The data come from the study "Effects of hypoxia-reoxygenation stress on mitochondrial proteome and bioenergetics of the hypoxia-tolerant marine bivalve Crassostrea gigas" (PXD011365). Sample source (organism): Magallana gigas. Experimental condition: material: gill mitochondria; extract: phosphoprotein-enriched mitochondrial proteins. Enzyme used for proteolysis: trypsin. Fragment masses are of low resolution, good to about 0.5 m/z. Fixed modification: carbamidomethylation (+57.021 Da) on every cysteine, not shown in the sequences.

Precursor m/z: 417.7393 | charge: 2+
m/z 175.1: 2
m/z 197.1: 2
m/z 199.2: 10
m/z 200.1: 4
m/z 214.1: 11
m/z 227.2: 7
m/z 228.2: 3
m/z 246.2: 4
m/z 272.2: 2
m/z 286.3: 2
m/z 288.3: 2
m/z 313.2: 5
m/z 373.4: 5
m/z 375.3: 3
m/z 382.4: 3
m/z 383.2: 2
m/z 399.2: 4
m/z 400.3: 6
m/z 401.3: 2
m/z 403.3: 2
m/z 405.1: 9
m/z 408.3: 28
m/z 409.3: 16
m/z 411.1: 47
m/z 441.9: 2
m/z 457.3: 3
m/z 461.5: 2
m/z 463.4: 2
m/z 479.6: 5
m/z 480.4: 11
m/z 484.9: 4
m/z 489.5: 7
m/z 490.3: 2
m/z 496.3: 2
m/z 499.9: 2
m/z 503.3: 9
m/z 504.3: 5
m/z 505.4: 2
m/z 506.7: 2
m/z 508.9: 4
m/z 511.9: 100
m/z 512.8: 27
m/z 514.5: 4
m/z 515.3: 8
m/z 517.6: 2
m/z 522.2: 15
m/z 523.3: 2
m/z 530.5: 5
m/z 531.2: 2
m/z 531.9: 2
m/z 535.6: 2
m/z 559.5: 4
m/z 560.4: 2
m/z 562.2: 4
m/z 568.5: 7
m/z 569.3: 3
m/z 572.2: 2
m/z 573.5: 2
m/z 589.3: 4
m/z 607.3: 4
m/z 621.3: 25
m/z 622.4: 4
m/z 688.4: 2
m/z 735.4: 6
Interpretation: VNVFEVK (99%)
Error: -0.8 ppm
Bonds covered: 6 of 6
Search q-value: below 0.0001
Observed mass: 833.464 Da
Residues the ladder does not order: none
Fragment matches: y2 at 246.2; y3 at 375.3; y4 at 522.2; y5 at 621.3; y6 at 735.4; b2 at 214.1; b3 at 313.2; b5 at 589.3; b6 at 688.4; b2-NH3 at 197.1; y4+i at 523.3; y5+i at 622.4